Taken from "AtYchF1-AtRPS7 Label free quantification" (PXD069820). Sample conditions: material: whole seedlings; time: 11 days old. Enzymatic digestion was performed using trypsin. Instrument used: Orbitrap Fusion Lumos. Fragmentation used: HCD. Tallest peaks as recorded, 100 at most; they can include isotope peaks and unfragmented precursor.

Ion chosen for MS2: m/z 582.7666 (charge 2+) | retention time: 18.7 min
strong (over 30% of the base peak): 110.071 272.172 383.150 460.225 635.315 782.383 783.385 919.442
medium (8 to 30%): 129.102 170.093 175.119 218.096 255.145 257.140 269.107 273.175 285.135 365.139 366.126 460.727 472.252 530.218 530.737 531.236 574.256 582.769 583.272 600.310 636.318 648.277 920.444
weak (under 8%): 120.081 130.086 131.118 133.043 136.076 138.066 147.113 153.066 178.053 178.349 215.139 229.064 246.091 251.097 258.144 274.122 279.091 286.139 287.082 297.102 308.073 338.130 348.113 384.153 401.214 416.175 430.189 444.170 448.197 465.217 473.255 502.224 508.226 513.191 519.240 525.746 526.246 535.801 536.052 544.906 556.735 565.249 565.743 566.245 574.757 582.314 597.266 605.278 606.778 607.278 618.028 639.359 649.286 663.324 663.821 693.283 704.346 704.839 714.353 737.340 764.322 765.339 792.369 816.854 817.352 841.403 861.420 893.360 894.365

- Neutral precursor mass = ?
  Computed: 1163.519 Da. Method: (m/z − 1.00728) × 2.

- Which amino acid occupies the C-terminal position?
  Arginine, R.

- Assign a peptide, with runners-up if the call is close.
  NMHFYAEPR (confident)

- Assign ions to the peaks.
  y1 = 175.119, y2 = 272.172, y3 = 401.214, y4 = 472.252, y5 = 635.315, y6 = 782.383, y7 = 919.442, y7++ = 460.225, y8++ = 525.746, b2 = 246.091, b3 = 383.150, b4 = 530.218, b5 = 693.283, b6 = 764.322, b7 = 893.360, y2-NH3 = 255.145, b2-NH3 = 229.064, b3-H2O = 365.139, b3-NH3 = 366.126, b4-NH3 = 513.191, a2 = 218.096, a4 = 502.224, p-NH3++ = 574.256, p++ = 582.769, HF-CO internal = 257.140, MH internal = 269.107, HF internal = 285.135, MHF internal = 416.175, HFY internal = 448.197, immonium H = 110.071, immonium F = 120.081, immonium Y = 136.076, HF-CO internal isotope = 258.144, y2 isotope = 273.175, HF internal isotope = 286.139, b3 isotope = 384.153, y7++ isotope = 460.727, y4 isotope = 473.255, y8++ isotope = 526.246, p-NH3++ isotope = 574.757, p++ isotope = 583.272, y5 isotope = 636.318, y6 isotope = 783.385, b7 isotope = 894.365, y7 isotope = 920.444